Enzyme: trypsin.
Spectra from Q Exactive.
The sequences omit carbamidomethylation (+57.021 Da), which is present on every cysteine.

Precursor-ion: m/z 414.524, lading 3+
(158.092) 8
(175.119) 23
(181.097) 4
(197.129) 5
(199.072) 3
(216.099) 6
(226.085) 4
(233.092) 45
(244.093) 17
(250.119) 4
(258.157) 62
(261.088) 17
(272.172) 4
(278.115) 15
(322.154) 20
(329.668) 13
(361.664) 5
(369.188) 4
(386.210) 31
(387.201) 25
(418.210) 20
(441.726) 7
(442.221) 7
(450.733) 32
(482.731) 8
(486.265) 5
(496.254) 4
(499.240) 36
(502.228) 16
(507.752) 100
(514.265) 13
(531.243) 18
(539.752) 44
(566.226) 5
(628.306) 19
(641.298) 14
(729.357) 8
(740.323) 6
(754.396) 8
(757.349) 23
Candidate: YNEIRDEM[Oxidation]R
Conf.: 99%
Modified residues: oxidation on M8
Molecular formula: C50H80N16O19S
Calculated monoisotopic mass: 1240.5506 Da
Bonds covered: 7 of 8
Measured neutral mass: 1240.550 Da
Order not fixed by the main ion series: D6-E7
Annotated peaks:
175.119  y1
322.154  y2
566.226  y4
361.664  y5 2+
418.210  y6 2+
482.731  y7 2+
539.752  y8 2+
278.115  b2
158.092  y1-NH3
258.157  y2-CH4SO
387.201  y3-CH4SO
386.210  y6-CH4SO 2+
450.733  y7-CH4SO 2+
507.752  y8-CH4SO 2+
531.243  y8-NH3 2+
261.088  b2-NH3
502.228  b4-H2O
329.668  b5-H2O 2+
250.119  a2
514.265  int EIRD